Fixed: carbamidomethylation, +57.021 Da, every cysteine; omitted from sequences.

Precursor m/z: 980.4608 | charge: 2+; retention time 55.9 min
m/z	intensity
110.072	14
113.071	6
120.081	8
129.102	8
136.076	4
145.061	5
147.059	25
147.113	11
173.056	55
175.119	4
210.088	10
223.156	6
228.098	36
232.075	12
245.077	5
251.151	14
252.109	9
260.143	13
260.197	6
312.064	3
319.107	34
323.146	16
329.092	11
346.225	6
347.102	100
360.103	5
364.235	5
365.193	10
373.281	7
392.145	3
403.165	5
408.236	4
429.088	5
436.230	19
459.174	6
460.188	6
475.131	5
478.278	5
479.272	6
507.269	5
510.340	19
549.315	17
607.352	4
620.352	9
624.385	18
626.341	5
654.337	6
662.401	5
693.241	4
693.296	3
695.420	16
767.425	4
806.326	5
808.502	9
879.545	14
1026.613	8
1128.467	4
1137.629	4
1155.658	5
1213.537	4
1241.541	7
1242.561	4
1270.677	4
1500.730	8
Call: (+43.01)-DGMLDDDEFALANHLIK 99%
Formula: C84H130N22O30S | Monoisotopic mass: 1958.9044 Da | Error: +1.4 ppm | Explained intensity: 60% | Observed mass: 1958.907 Da
Assignments: 147.113 y1 +K, 260.197 y2 +I, 373.281 y3 +L, 510.340 y4 +H, 624.385 y5 +N, 695.420 y6 +A, 808.502 y7 +L, 879.545 y8 +A, 1026.613 y9 +F, 1155.658 y10 +E, 1270.677 y11 +D, 1500.730 y13 +DD, 347.102 b3 +(+43.01)-DGM, 460.188 b4 +L, 129.102 y1-18, 607.352 y5-17, 1137.629 y10-18, 329.092 b3-18, 319.107 a3, 223.156 internal HL-28, 245.077 internal DE, 251.151 internal HL, 252.109 internal NH, 323.146 internal ANH, 360.103 internal DDE, 364.235 internal HLI, 365.193 internal NHL, 392.145 internal DEF, 436.230 internal LANH, 459.174 internal LDDD, 475.131 internal DDDE, 478.278 internal NHLI, 110.072 Imm-H, 120.081 Imm-F

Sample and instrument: The sample under study is from Homo sapiens. Sample conditions: clinical group: histologically normal; time: adult; material: platelets; extract: SDS-PAGE gel protein fractionation; method: gel fractionation, LTQ Orbitrap Velos; fraction: 28. Digestion enzyme: trypsin. These are HCD spectra.